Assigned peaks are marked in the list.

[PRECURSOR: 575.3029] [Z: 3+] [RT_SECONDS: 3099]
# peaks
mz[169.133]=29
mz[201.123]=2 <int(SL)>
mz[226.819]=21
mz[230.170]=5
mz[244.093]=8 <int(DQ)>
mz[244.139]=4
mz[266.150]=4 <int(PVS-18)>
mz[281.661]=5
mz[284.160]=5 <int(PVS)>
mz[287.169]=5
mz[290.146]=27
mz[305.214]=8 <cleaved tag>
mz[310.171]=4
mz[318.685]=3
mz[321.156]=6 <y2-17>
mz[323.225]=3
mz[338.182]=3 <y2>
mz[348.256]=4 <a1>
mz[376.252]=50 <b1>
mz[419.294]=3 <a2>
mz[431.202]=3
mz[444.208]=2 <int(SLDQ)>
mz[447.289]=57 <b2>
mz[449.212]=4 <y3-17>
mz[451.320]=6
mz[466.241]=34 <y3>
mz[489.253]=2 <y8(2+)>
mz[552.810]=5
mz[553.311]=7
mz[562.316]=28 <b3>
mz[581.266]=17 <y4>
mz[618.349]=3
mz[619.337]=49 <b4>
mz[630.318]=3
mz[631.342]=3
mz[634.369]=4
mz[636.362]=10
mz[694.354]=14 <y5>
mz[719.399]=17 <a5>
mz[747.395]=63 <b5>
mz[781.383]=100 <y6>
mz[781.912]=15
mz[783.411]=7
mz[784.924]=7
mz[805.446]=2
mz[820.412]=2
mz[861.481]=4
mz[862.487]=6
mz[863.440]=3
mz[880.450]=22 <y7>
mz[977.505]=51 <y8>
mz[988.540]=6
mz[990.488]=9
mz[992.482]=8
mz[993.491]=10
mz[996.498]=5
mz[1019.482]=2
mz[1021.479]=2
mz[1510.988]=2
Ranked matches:
  (tmtpro)-AAN(deam)GQPVSLDQYR (prob. 99%)
Theoretical neutral mass: 1722.8862 Da; Precursor error: +0.4 ppm; Bond coverage: 11 of 12; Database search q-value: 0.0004; Protein: Glutathione peroxidase (B9G79_15750, A0A1Z3NBU9); Location: 12-24; Species: Bdellovibrio bacteriovorus; Observed mass: 1722.887 Da; Order not shown by the fragments: Y12-R13

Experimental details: Protein digestion was performed with trypsin. Mass spectrometer used: Orbitrap Fusion Lumos.